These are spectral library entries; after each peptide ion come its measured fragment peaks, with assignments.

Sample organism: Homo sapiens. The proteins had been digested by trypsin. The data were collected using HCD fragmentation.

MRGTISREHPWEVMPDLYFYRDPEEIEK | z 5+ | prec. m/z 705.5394
102.055 67 immonium E
104.053 221 immonium M
110.071 80 immonium H
120.081 199 immonium F
125.071 32
129.102 123 y(1)-H2O+
130.065 116
130.086 106 y(1)-NH3+
136.075 140 immonium Y
147.112 173 y(1)+
155.118 28
159.091 82 immonium W
185.091 55 int. PD-CO
185.127 24
185.164 34
201.123 44 int. IS
203.121 29
213.086 220 int. PD
215.138 30 int. TI
229.117 36 int. EV
233.164 136
240.133 55
256.143 101 int. PW-CO
258.144 168 y(2)-H2O+
261.159 37
271.121 35 b(2)-NH3+
276.155 135 y(2)+
284.138 114 int. PW
286.102 24
288.148 23 b(2)+
316.129 23 int. WE
321.235 25
326.170 123 int. PDL
332.159 31
356.144 42 int. PEE
389.238 82 y(3)+
413.180 99 int. PWE
441.894 329
451.226 141 b(11)+++
452.245 33
455.221 38
461.238 35
466.241 92 b(8)++
469.229 26 int. PEEI
484.909 78
489.233 40 int. PDLY
494.240 545 b(12)+++
512.252 62 int. PWEV
512.774 27
517.932 51
518.278 66 y(4)+
520.773 211
526.257 29 b(9)-NH3++
527.263 166 b(13)+++
534.770 801 b(9)++
583.299 56 b(10)++
589.786 23 y(9)++
605.291 119 y(14)+++
662.338 53
663.318 67 y(10)++
676.333 161 b(11)++
713.312 69
718.856 25
719.847 42
726.860 124
732.346 71 b(12)-NH3++
740.857 999 b(12)++
744.374 264 y(6)+
744.851 106 y(11)++
776.393 217
781.881 38 b(13)-NH3++
790.392 472 b(13)++
801.393 173 y(12)++
834.378 24
841.914 115
855.911 157 b(14)++
858.413 51
858.906 112 y(13)++
898.929 30
907.432 487 y(14)++
927.943 69
937.399 26
961.950 79 b(16)++
972.953 71 y(15)++
973.450 97 y(15)++ 13C
1022.486 37 y(16)++
1045.816 23 b(25)+++
1051.505 32 b(9)-NH3+
1070.490 137
1087.007 27 y(17)++
1087.511 48 y(17)++ 13C
1100.458 29
1178.562 32 y(9)+
1179.548 32
1201.527 26
1213.545 29
1296.586 28
1325.634 45 y(10)+
1425.627 70
1538.712 36
Probability: 99%

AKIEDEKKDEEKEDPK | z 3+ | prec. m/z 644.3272
101.108 22 immonium K
129.103 603 y(1)-H2O+
130.087 37 y(1)-NH3+
147.114 119 y(1)+
155.119 15
175.120 90
200.140 160 b(2)+
209.129 20
215.140 15 int. IE-CO
226.156 123 y(2)-H2O+
227.140 15 y(2)-NH3+
240.135 16
243.135 22 int. IE
244.167 999 y(2)+
270.183 23
288.204 46
295.215 28 b(3)-H2O+
313.224 39 b(3)+
365.184 16
373.173 15 int. DEK
442.268 15 b(4)+
470.310 26
488.316 28
516.318 35
547.304 22
557.296 22 b(5)+
582.332 20
586.302 26
593.087 19
598.404 26
600.352 23
604.101 31
604.355 53
604.603 37
615.615 67
615.866 19
620.647 18 y(15)+++
623.323 19 y(10)++
625.324 25
626.326 104
627.319 64
628.306 18
638.322 33 prec-H2O+++
687.841 20 y(11)++
688.333 17
722.370 26 b(12)++
722.872 35 b(12)++ 13C
744.839 56
745.352 76 y(12)++
777.887 16 b(13)-H2O++
786.896 17 b(13)++
800.875 19 y(13)-H2O++
808.891 52
809.877 87 y(13)++
835.403 60 b(14)-H2O++
844.407 668 b(14)++
857.409 24 y(14)-H2O++
866.422 154 y(14)++
874.383 35
989.444 16 y(8)+
1002.483 19
1117.534 19 y(9)+
1131.514 17
1246.551 21
1375.586 41
1488.675 54
Probability: 99%

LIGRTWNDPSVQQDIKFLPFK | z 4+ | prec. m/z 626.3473
110.072 135
116.071 46
120.082 609 immonium F
129.094 43
129.103 927 y(1)-H2O+
130.066 124
130.087 243 y(1)-NH3+
132.082 38
136.077 278
141.103 39
143.119 113
147.114 237 y(1)+
159.078 49
159.093 156 immonium W
167.083 121
169.135 128
173.094 37
175.120 419
183.114 36
185.094 112
185.166 44
187.146 60
195.115 37
197.130 114
199.109 58
199.182 848 a(2)+
199.200 37
201.089 37
201.125 63
207.114 39
208.977 48
215.141 58
217.136 165
219.151 99
226.085 48
227.104 58
227.177 111 b(2)+
228.135 38
245.131 129
252.110 47
266.151 107
272.171 36
276.172 58 y(2)-H2O+
284.128 48
294.181 223 y(2)+
303.216 40
345.227 100
354.144 46
355.126 38
364.153 36
367.136 49
373.227 50 y(3)-H2O+
376.213 140
389.260 44 int. IKF
391.237 784 y(3)+
441.214 59
458.240 346
468.207 35
472.069 100
504.321 48 y(4)+
537.320 37
541.348 175 b(5)+
557.310 57
571.318 37
577.296 41
615.308 131
623.853 37 y(10)-NH3++
640.418 59
651.385 181 y(5)+
652.398 96
654.357 363
655.369 225
656.361 124
658.346 45
713.307 39
728.405 60
730.331 999
733.380 37
751.413 396
756.446 54
768.396 37
770.331 42
779.489 158 y(6)+
798.391 43
841.475 43 b(7)+
843.416 135
857.503 59
897.409 40
914.415 56
918.474 82
956.503 164 b(8)+
1003.574 44
1004.573 108
1007.596 61 y(8)+
1013.494 127
1118.646 57 y(9)-NH3+
1135.669 49 y(9)+
1156.654 43
1844.621 39
2565.087 38
Probability: 99%

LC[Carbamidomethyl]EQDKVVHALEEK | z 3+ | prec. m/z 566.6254
102.056 294 immonium E
104.054 104
110.072 730 immonium H
120.082 175
129.066 83
129.103 857 y(1)-H2O+
130.087 371 y(1)-NH3+
131.119 958
133.044 218 immonium C(cam)
133.128 164
136.077 219
137.117 175
147.113 413 y(1)+
155.082 82
157.134 202 int. AL-CO
159.093 99
173.129 218
183.113 78
185.129 139 int. AL
197.129 238
200.140 194
201.125 77
215.140 77 int. LE-CO
223.157 110
228.136 212
240.100 95
240.135 127
243.135 81 int. LE
244.131 85 int. DK
246.128 288 a(2)+
251.151 151
257.096 245
258.146 501 y(2)-H2O+
262.088 114 int. C[Carbamidomethyl]E-CO
272.161 363
274.123 688 b(2)+
276.156 484 y(2)+
284.125 108
290.082 202 int. C[Carbamidomethyl]E
296.206 325
312.157 107
327.204 83
357.251 105
363.694 358 y(6)++
385.245 121
387.184 144 y(3)-H2O+
403.165 104 b(3)+
405.201 124 y(3)+
407.242 105 int. VVHA
413.229 122 y(7)++
418.140 104 int. C[Carbamidomethyl]EQ
429.723 88
451.232 134 int. HALE
518.286 238 y(4)+
523.259 114
526.810 112 y(9)++
528.929 524 y(13)+++
533.168 92 int. C[Carbamidomethyl]EQD
539.278 89
555.280 195 b(9)++
556.276 96
560.610 89
568.258 238
575.299 87
582.289 118
584.323 196 y(10)++
589.322 606 y(5)+
590.796 167 b(10)++
597.274 100
600.302 105
608.313 132
639.355 139 y(11)-H2O++
639.842 311 y(11)-NH3++
646.248 82 b(5)+
648.357 139 y(11)++
648.855 176 y(11)++ 13C
655.312 134
695.354 116
699.359 87
703.870 456 y(12)-H2O++
711.859 212 b(12)++
712.874 813 y(12)++
719.839 89
720.342 154
726.381 793 y(6)+
760.329 83
774.355 100 b(6)+
776.379 114 b(13)++
783.888 113 y(13)-H2O++
784.382 169 y(13)-NH3++
792.891 999 y(13)++
825.452 405 y(7)+
859.401 94
873.413 247 b(7)+
924.517 222 y(8)+
972.488 143 b(8)+
1020.552 78
1052.613 133 y(9)+
1150.582 92
1167.644 79 y(10)+
Probability: 99%